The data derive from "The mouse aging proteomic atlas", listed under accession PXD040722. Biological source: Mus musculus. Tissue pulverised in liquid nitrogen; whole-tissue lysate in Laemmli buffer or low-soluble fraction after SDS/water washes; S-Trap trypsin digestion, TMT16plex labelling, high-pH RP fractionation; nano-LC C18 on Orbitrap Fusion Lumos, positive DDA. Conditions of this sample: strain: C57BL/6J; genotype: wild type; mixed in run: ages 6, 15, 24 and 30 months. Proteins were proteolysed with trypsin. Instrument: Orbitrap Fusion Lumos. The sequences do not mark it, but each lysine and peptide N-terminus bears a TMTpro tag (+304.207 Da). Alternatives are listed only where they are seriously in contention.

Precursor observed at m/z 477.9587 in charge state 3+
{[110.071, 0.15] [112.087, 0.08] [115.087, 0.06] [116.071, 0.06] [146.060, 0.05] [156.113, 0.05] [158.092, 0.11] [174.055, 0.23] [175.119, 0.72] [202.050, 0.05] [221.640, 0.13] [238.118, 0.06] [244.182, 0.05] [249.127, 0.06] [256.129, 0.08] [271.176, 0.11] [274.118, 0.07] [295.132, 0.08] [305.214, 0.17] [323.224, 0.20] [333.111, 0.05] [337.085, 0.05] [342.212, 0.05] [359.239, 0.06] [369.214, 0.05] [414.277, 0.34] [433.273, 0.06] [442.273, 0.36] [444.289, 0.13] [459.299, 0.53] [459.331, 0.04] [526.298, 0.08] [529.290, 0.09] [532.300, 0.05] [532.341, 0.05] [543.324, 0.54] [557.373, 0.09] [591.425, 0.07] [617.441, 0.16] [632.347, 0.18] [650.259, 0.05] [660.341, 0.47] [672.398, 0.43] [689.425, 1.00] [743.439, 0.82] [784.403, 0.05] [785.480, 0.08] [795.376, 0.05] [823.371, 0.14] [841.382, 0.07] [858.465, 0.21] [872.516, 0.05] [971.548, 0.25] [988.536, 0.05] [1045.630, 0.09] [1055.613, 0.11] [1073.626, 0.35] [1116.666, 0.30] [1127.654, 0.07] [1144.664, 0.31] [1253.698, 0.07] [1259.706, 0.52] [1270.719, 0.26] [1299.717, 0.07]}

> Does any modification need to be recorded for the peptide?
None to report.

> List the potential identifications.
RIDISPSALR [confident]

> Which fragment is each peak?
112.087 is imm(R-NH3) | 158.092 is y1-NH3 | 175.119 is y1 | 238.118 is internal PSA-H2O | 256.129 is internal PSA | 271.176 is y2-NH3 | 305.214 is intact tag | 342.212 is y3-NH3 | 359.239 is y3 | 369.214 is internal PSAL | 526.298 is y5-NH3 | 543.324 is y5 | 557.373 is b2-NH3 | 672.398 is b3-NH3 | 689.425 is b3 | 743.439 is y7 | 785.480 is b4-NH3 | 858.465 is y8 | 872.516 is b5-NH3 | 971.548 is y9 | 1045.630 is a7 | 1055.613 is b7-H2O | 1073.626 is b7 | 1116.666 is a8 | 1144.664 is b8

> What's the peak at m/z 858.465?
The ion observed at m/z 858.465 is y8. It represents the last 8 residues (DISPSALR), charge 1+.

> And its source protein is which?
Bcl-2-associated transcription factor 1 (Bclaf1, Q8K019), residues 652 to 661.

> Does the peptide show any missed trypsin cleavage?
The sequence shows 1: after R1.